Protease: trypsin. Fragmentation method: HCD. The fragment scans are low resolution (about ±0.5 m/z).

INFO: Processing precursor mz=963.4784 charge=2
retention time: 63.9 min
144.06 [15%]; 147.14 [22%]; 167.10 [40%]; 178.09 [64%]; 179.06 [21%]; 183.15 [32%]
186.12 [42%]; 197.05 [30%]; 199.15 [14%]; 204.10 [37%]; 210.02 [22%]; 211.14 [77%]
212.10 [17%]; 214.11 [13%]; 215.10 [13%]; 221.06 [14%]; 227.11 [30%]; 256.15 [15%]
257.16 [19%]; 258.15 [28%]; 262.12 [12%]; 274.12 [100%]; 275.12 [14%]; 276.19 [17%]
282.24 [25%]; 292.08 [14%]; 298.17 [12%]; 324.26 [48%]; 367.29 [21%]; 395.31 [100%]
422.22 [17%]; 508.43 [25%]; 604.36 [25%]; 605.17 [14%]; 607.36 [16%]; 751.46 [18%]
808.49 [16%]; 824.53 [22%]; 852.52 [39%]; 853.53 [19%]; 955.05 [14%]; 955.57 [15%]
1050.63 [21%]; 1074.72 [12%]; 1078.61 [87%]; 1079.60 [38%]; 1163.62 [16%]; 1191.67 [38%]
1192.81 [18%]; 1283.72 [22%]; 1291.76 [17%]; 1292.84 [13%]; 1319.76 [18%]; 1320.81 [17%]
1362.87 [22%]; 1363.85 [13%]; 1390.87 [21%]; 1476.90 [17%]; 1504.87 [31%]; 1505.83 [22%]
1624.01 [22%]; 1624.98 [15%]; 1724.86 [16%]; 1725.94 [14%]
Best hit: [+57.0215]-RFGGEFTPELQANFQK
Reliability: moderate, 80%
Neutral mass: 1924.942 Da
Identified fragments:
* 147.14 = y1
* 186.12 = a1
* 214.11 = b1
* 257.16 = y2-H2O
* 258.15 = y2-NH3
* 422.22 = y3
* 604.36 = b5
* 607.36 = y5
* 751.46 = b6
* 824.53 = a7
* 852.52 = b7
* 853.53 = b7 M+1
* 1050.63 = a9
* 1074.72 = y9
* 1078.61 = b9
* 1079.60 = b9 M+1
* 1191.67 = b10
* 1192.81 = b10 M+1
* 1291.76 = a11
* 1319.76 = b11
* 1320.81 = b11 M+1
* 1390.87 = b12
* 1504.87 = b13
* 1505.83 = b13 M+1